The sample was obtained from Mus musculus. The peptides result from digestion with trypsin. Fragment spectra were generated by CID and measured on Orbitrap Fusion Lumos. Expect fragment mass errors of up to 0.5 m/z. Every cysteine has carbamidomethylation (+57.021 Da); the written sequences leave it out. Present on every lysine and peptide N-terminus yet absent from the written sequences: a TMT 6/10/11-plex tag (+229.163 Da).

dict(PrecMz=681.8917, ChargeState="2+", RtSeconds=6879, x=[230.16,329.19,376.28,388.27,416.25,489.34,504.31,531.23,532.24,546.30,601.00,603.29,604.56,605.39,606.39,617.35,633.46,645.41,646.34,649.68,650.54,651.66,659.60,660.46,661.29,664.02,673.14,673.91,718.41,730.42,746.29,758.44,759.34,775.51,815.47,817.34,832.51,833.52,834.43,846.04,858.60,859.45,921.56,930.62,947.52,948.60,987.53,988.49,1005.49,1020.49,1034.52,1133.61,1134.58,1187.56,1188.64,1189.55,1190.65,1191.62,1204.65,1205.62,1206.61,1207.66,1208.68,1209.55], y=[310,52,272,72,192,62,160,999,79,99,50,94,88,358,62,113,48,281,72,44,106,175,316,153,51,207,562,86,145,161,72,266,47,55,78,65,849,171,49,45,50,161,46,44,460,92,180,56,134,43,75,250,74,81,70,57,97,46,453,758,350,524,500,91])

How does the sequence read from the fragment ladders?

Converting the precursor at m/z 681.8917 (2+) to neutral mass gives 1361.769 Da.

y ladder, read from the C-terminal end, beginning with water plus a proton (19.018):
y1 376.28: +357.26 = K(+229.16)
y2 504.31: +128.03 = Q
y3 605.39: +101.08 = T
y4 718.41: +113.02 = L/I
y5 832.51: +114.10 = N
y6 947.52: +115.01 = D
The whole peptide (MH+) lies 415.26 above the last y ion, matching W with the terminal +229.16

From a start of one proton (1.007), the b ions read from the N-terminal end:
b1 416.25: +415.24 = W with the terminal +229.16
b2 531.23: +114.98 = D
b3 645.41: +114.18 = N
b4 758.44: +113.03 = L/I
b5 859.45: +101.01 = T
b6 987.53: +128.08 = Q
MH+ minus water minus the last b ion: 357.24 = K(+229.16)

The sequence assigned to this spectrum is WDNLTQK, and its computed mass is 1361.771 Da. These steps cannot tell L from I.

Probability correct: 99%
Annotation: 376.28 -> y1; 504.31 -> y2; 605.39 -> y3; 718.41 -> y4; 832.51 -> y5; 947.52 -> y6; 416.25 -> b1; 531.23 -> b2; 645.41 -> b3; 758.44 -> b4; 859.45 -> b5; 987.53 -> b6; 815.47 -> y5-17; 930.62 -> y6-17; 388.27 -> a1; 617.35 -> a3; 730.42 -> a4; 673.14 -> parent-18(2+); 532.24 -> b2 13C; 606.39 -> y3 13C; 646.34 -> b3 13C; 759.34 -> b4 13C; 833.52 -> y5 13C; 948.60 -> y6 13C; 988.49 -> b6 13C